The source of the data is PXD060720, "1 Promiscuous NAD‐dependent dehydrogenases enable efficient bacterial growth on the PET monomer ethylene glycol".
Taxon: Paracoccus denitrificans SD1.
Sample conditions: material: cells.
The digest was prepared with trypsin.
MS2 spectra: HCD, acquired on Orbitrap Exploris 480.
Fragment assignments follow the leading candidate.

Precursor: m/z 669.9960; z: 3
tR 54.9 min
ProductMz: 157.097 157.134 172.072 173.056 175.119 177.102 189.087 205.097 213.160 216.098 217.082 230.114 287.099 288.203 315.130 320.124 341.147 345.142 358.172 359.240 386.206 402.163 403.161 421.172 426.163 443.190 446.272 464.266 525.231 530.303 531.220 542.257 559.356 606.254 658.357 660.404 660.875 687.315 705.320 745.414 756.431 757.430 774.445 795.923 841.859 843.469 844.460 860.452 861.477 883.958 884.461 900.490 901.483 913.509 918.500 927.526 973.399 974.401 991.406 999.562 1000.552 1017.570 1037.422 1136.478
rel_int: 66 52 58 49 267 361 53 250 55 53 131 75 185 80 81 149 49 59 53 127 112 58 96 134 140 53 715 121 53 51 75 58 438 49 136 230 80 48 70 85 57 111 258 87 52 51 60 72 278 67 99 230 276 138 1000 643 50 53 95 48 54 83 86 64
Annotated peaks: 175.119 [y1 +R], 288.203 [y2 +I], 359.240 [y3 +A], 446.272 [y4 +S], 559.356 [y5 +I], 660.404 [y6 +T], 774.445 [y7 +N], 861.477 [y8 +S], 918.500 [y9 +G], 1017.570 [y10 +V], 205.097 [b2 +GF], 320.124 [b3 +D], 421.172 [b4 +T], 606.254 [b6 +QG], 705.320 [b7 +V], 991.406 [b10 +DGN], 756.431 [y7-H2O], 843.469 [y8-H2O], 844.460 [y8-NH3], 900.490 [y9-H2O], 999.562 [y10-H2O], 403.161 [b4-H2O], 531.220 [b5-H2O], 687.315 [b7-H2O], 973.399 [b10-H2O], 177.102 [a2], 157.097 [internal GV], 172.072 [internal GN], 173.056 [internal DG], 189.087 [internal DT-CO], 216.098 [internal NT], 217.082 [internal DT], 230.114 [internal TQ], 287.099 [internal DGN], 345.142 [internal DTQ], 358.172 [internal NVGS], 386.206 [internal TQGV], 402.163 [internal DTQG], 974.401 [b10-H2O isotope]
Candidate peptides: {"GFDTQGVDGNVGSNTISAIR": 0.99}
PTMs: none | Chemical formula: C83H134N26O32 | Mass error: +0.2 ppm | Explained intensity: 70% | Backbone bonds with an ion: 15 of 19 | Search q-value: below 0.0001 | Source protein: Lytic murein transglycosylase (Pden_1653, A1B2K6) | Residues: 380-399 | Protein's organism: Paracoccus denitrificans